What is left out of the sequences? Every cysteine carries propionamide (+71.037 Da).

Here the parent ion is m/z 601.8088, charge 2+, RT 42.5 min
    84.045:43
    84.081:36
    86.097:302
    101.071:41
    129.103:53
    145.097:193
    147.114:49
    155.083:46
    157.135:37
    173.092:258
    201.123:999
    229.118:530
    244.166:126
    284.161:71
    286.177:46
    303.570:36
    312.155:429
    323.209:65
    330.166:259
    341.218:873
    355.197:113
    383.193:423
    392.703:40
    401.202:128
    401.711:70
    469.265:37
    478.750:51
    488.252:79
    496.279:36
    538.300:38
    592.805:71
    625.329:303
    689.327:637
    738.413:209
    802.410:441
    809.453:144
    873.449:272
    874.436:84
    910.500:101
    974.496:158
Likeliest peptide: DLTALSNM(ox)PPK, 0.99
Mods: oxidation on M8
Formula: C51H87N13O18S
Error: +1.5 ppm
Intensity explained: 94%
Cleavages seen: 8 of 10
Residues whose order the peaks leave open: D1-L2, S6-N7
Peak labels: 147.114 y1; 244.166 y2; 341.218 y3; 488.252 y4; 689.327 y6; 802.410 y7; 401.711 y7^2; 873.449 y8; 974.496 y9; 229.118 b2; 330.166 b3; 401.202 b4; 129.103 y1-18; 323.209 y3-18; 538.300 y5-64; 625.329 y6-64; 738.413 y7-64; 392.703 y7-18^2; 809.453 y8-64; 910.500 y9-64; 478.750 y9-18^2; 312.155 b3-18; 383.193 b4-18; 496.279 b5-18; 201.123 a2; 592.805 precursor-18^2; 145.097 int TA-28; 155.083 int TA-18; 173.092 int TA; 286.177 int LTA; 84.081 K-17 immonium; 86.097 L/I immonium

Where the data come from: Sampled organism(s): Bos taurus. The proteins were cleaved with trypsin. Recorded on Q Exactive HF.